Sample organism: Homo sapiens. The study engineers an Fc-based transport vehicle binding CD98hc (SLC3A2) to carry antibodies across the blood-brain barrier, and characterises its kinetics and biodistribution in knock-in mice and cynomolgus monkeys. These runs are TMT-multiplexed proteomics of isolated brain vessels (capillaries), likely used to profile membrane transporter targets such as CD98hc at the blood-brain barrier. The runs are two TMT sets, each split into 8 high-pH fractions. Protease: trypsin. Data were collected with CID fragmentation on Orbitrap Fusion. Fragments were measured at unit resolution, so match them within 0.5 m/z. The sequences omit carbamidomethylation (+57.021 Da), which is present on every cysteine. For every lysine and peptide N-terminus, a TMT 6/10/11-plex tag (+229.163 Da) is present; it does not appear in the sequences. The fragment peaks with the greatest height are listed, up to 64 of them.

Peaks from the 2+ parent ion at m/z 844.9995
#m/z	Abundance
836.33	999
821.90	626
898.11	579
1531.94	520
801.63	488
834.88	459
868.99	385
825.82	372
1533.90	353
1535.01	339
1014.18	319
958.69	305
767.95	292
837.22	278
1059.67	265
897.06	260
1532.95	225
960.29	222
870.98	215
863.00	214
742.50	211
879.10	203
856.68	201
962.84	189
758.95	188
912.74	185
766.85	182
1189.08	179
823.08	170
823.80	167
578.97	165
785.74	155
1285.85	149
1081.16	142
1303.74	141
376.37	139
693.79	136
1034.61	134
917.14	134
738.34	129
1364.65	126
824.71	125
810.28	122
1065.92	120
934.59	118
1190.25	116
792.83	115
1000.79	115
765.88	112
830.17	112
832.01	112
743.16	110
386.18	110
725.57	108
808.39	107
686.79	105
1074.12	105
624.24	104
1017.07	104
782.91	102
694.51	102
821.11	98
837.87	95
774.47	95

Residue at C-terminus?
It is lysine (K).

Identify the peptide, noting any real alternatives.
{"RVGFYVNTFK": "99%"}

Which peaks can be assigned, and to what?
376.37 y1, 624.24 y3, 738.34 y4, 1000.79 y6, 1303.74 y9, 386.18 b1, 934.59 b6-NH3, 836.33 precursor-H2O^2